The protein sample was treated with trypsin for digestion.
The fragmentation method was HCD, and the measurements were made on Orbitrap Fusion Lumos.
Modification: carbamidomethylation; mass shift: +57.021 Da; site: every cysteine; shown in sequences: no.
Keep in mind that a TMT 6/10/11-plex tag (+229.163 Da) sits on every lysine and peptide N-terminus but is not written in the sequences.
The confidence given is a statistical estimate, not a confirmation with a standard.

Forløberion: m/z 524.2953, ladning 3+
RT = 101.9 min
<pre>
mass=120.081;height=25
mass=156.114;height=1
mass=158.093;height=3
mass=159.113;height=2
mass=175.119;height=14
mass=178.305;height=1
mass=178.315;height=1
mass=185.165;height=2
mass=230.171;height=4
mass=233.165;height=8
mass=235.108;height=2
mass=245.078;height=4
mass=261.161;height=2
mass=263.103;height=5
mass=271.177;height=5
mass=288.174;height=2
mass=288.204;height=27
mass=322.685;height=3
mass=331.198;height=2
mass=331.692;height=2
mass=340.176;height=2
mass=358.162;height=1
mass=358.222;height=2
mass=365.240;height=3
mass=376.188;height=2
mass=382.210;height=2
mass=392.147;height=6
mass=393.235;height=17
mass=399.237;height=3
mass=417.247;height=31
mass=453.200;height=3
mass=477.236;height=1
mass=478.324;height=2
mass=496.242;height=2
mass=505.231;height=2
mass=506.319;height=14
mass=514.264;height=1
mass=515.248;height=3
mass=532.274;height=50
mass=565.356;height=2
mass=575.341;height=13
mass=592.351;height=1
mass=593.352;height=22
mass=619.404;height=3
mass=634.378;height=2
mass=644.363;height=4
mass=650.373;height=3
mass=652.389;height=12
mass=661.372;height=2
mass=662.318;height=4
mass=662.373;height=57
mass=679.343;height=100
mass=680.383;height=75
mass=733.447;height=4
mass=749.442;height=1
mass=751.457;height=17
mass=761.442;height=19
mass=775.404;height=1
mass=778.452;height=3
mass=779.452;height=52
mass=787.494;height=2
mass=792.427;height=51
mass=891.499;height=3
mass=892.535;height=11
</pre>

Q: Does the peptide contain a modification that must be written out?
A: No, there is none to report.

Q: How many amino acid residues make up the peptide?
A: Residue count: 11.

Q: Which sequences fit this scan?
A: YLSSVLFDELR (confidence 99%)

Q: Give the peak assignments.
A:
imm F 120.081
y1-NH3 158.093
y1 175.119
tag ion 230.171
internal LF-CO 233.165
internal FD-CO 235.108
internal DE 245.078
internal LF 261.161
internal FD 263.103
y2-NH3 271.177
y2 288.204
y5++ 340.176
internal DEL 358.162
a1 365.240
internal LFD 376.188
internal FDE 392.147
b1 393.235
y3-H2O 399.237
y3 417.247
a2 478.324
internal LFDE 505.231
b2 506.319
y4-H2O 514.264
y4-NH3 515.248
y4 532.274
a3 565.356
b3-H2O 575.341
b3 593.352
a4 652.389
y5-NH3 662.318
b4-H2O 662.373
y5 679.343
b4 680.383
a5 751.457
b5-H2O 761.442
y6-NH3 775.404
b5 779.452
y6 792.427
y7 891.499
b6 892.535